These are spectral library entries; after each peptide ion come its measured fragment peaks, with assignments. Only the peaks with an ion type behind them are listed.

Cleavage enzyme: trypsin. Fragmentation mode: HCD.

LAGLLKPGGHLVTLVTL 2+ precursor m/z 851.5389
157.1335	14	a2
185.1289	22	b2
185.1648	6	internal LV-CO
201.1237	16	internal VT
212.1025	5	internal PGG
213.1591	6	internal LV
215.1391	19	y2-H2O
227.1749	6	internal LL
233.1491	17	y2
242.1497	36	b3
242.1864	13	internal LK
284.1964	8	internal GLL
314.2070	15	y3-H2O
327.2389	37	a4
349.1623	6	internal PGGH
355.2341	39	b4
440.3215	17	a5
462.2501	11	internal PGGHL
468.3199	16	b5
472.7880	48	b10^2
529.3310	56	b11^2
561.3188	13	internal PGGHLV
578.8660	36	b12^2
596.4187	6	b6
620.3828	100	b13-H2O^2
629.3876	45	b13^2
676.9227	23	b14-H2O^2
685.9348	15	b14^2
735.4684	6	b15^2
776.9852	7	b16-H2O^2
777.4850	8	b16-NH3^2
944.5703	15	b10
1057.6506	8	b11
1156.7144	9	b12
How sure: 0.99

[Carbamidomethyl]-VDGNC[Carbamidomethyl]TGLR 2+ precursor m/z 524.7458
74.0604	13	imm(T)
86.0967	20	imm(L/I)
87.0556	3	imm(N)
129.1021	100	a1
143.1175	8	internal GL-CO
158.0920	2	y1-NH3
171.1123	3	internal GL
175.1196	7	y1
244.1284	6	a2
272.1236	7	b2
345.2240	5	y3
446.2681	4	y4
606.2999	5	y5
720.3450	3	y6
760.3340	2	y7-NH3
777.3647	24	y7
875.3661	3	y8-NH3
892.3923	25	y8
How sure: 0.85

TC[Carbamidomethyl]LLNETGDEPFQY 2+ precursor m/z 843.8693
120.0805	57	imm(F)
133.0421	11	imm(C(cam))
136.0753	40	imm(Y)
182.0803	27	y1
200.1385	11	internal LN-CO
217.1326	70	internal PF-CO
227.1006	9	internal EP
228.1336	10	internal LN
234.0891	9	a2
244.0919	11	internal NE
245.1277	61	internal PF
246.1276	14	internal C[Carbamidomethyl]L-CO
262.0846	74	b2
274.1237	8	internal C[Carbamidomethyl]L
276.1329	35	internal FQ
292.1278	100	y2-H2O
293.1102	63	y2-NH3
310.1385	47	y2
341.2167	10	internal LLN
373.1855	100	internal PFQ
375.1678	89	b3
387.2033	8	internal C[Carbamidomethyl]LL
403.1462	10	internal ETGD
457.2101	11	y3
460.2592	8	a4
488.2565	21	b4
537.2325	22	y4-NH3
554.2588	56	y4
585.2669	14	b5-NH3
602.2988	13	b5
714.3126	13	b6-NH3
731.3417	23	b6
815.3578	8	b7-NH3
832.3967	9	b7
1004.4423	12	b9
1115.4666	12	b10-H2O
1133.4668	22	b10
How sure: 0.99

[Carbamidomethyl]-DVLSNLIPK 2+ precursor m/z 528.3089
84.0808	8	imm(K-NH3)
86.0965	62	imm(L/I)
87.0552	6	imm(N)
129.1017	9	y1-H2O
130.0857	3	y1-NH3
145.0600	13	a1
147.1121	7	y1
173.0552	3	b1
199.1796	3	internal LI-CO
200.1385	2	internal NL-CO
202.0808	6	internal SN
226.1534	6	y2-H2O
227.1750	2	internal LI
228.1326	3	internal NL
244.1279	100	a2
244.1642	52	y2
272.1226	23	b2
315.1644	25	internal LSN
357.2478	4	y3
385.2064	4	b3
428.2479	24	internal LSNL
671.4074	8	y6
699.3586	4	b6
784.4891	15	y7
How sure: 0.85